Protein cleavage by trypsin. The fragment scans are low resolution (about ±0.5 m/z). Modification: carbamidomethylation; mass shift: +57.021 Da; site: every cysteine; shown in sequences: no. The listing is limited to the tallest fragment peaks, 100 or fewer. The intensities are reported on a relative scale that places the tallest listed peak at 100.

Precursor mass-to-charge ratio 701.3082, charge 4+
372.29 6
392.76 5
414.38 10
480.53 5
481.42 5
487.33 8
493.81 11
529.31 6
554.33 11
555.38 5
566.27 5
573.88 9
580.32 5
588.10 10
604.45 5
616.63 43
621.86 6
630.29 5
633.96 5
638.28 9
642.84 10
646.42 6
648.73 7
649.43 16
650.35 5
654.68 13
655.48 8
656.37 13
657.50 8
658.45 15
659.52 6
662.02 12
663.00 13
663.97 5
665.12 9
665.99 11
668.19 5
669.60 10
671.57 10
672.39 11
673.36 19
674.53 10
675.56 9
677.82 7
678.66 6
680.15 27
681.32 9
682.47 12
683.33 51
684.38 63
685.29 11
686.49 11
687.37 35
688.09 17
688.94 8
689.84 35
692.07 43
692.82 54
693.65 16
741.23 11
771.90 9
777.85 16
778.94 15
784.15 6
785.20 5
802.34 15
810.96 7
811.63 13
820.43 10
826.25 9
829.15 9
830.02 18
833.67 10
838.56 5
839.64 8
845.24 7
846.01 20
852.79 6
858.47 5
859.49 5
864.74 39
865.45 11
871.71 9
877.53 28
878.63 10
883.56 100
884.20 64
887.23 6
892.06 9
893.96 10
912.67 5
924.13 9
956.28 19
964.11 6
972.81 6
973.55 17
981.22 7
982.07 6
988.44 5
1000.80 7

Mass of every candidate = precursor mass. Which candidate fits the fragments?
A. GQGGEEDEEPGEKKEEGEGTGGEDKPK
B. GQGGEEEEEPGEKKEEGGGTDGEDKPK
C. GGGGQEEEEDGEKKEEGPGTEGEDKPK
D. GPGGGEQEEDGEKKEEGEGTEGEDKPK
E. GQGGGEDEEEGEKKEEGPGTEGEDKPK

Answer: D

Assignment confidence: very high, 99%
Fragment annotation: 372.29 y3, 487.33 y4, 616.63 y17+++ or y5, 673.36 y6, 674.53 y6 isotope, 802.34 y7, 829.15 b16++, 864.74 y24+++, 883.56 y25+++, 924.13 y17++, 956.28 b10